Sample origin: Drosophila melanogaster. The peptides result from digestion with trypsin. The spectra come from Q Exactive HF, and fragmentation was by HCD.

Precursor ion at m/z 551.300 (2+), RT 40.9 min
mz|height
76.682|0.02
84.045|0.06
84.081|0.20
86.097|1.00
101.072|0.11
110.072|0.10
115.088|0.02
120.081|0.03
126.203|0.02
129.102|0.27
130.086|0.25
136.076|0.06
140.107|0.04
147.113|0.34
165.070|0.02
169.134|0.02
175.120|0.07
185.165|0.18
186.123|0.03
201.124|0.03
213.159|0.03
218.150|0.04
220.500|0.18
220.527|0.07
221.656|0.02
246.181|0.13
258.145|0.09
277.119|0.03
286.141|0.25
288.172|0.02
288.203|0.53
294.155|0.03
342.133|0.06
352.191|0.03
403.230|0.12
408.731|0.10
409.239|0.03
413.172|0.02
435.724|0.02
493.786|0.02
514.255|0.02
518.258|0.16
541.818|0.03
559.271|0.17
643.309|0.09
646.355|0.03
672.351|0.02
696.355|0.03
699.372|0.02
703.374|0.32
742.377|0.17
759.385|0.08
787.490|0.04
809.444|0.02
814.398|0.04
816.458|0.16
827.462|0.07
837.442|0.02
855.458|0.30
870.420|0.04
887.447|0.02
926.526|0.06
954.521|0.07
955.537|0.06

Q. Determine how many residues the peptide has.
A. It has 10 residues.

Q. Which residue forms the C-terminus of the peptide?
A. Arginine, R.

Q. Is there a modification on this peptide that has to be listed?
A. Yes, the peptide carries deamidation on N7.

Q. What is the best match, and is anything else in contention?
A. DGIIGKN(deam)DLR
P(correct): 99%
Not ruled out: n/a

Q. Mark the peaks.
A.
| m/z | ion |
|---|---|
| 84.081 | immonium K-17 |
| 86.097 | immonium L/I |
| 175.120 | y1 |
| 186.123 | int GK |
| 258.145 | a3 |
| 286.141 | b3 |
| 288.203 | y2 |
| 352.191 | y6^2+ |
| 403.230 | y3 |
| 408.731 | y7^2+ |
| 493.786 | y9^2+ |
| 518.258 | y4 |
| 646.355 | y5 |
| 699.372 | b7 |
| 703.374 | y6 |
| 814.398 | b8 |
| 816.458 | y7 |

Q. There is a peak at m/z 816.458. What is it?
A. The peak at m/z 816.458 is the ion y7, which here means the last 7 residues (IGKNDLR), charge 1+.